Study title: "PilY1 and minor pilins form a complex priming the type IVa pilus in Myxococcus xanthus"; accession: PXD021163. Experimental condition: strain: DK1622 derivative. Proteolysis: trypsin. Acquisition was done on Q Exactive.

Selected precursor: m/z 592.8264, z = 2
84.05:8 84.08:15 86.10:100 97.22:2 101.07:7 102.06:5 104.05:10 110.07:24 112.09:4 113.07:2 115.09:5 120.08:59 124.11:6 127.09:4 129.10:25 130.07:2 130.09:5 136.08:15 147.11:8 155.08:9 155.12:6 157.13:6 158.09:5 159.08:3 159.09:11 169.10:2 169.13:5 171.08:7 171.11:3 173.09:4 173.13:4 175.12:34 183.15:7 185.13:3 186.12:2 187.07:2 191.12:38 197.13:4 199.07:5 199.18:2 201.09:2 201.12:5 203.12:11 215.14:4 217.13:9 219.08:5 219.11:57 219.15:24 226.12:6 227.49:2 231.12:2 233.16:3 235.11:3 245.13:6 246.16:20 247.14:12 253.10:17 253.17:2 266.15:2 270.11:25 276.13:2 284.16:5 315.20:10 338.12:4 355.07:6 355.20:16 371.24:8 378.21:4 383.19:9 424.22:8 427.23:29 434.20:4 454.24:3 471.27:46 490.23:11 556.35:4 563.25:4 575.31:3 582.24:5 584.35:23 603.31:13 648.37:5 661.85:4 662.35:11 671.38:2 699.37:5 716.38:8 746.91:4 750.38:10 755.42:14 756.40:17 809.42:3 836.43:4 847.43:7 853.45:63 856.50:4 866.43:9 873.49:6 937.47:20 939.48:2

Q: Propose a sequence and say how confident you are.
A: AFIPGDIPGAAR, near certain, 99%

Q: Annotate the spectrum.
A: imm L/I (86.10); imm R-NH3 (112.09); imm F (120.08); PG-CO internal (127.09); PG internal (155.08); y1-NH3 (158.09); y1 (175.12); a2 (191.12); b2 (219.11); PGA internal (226.12); y2 (246.16); PGD internal (270.11); IPGD internal (383.19); y9²⁺ (427.23); y5-NH3 (454.24); y5 (471.27); y6 (584.35); y7 (699.37); y8 (756.40); y9-NH3 (836.43); y9 (853.45)

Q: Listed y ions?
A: y1, y2, y5, y6, y7, y8 and y9.

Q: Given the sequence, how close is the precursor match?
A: The calculated value is m/z 592.8248, and the resulting error is +2.8 ppm.